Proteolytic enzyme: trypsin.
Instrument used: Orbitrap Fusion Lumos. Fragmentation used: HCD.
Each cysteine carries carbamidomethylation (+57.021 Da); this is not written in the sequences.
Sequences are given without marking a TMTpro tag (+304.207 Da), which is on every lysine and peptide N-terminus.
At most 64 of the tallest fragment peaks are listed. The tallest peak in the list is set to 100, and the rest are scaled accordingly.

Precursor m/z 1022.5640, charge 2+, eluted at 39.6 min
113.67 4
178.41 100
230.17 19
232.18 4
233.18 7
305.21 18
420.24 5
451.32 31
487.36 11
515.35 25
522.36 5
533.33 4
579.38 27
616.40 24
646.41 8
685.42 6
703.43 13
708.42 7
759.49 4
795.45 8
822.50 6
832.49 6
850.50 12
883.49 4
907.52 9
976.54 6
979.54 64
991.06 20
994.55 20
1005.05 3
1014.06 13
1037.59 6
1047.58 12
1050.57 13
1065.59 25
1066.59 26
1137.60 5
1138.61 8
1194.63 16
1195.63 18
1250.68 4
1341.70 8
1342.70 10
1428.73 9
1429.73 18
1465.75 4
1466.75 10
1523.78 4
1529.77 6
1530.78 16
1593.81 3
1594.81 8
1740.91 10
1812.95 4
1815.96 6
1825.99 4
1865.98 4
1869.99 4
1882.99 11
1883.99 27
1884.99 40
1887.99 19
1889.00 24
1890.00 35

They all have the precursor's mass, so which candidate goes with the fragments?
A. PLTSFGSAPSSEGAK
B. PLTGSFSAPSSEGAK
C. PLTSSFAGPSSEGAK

A, peptide PLTSFGSAPSSEGAK.

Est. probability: 99%
Peak assignments:
ion	m/z
y1	451.32
y2	522.36
y3	579.38
y4	708.42
y5	795.45
y7	979.54
y8	1050.57
y9	1137.60
y10	1194.63
y11	1341.70
y12	1428.73
y13	1529.77
b2	515.35
b3	616.40
b4	703.43
b5	850.50
b6	907.52
b7	994.55
b8	1065.59
b12	1465.75
b14	1593.81
b4-H2O	685.42
b5-H2O	832.49
b7-H2O	976.54
b8-H2O	1047.58
a2	487.36
a5	822.50
a8	1037.59
precursor-NH3²⁺	1014.06
tag ion	305.21
b8 isotope	1066.59
y10 isotope	1195.63
y11 isotope	1342.70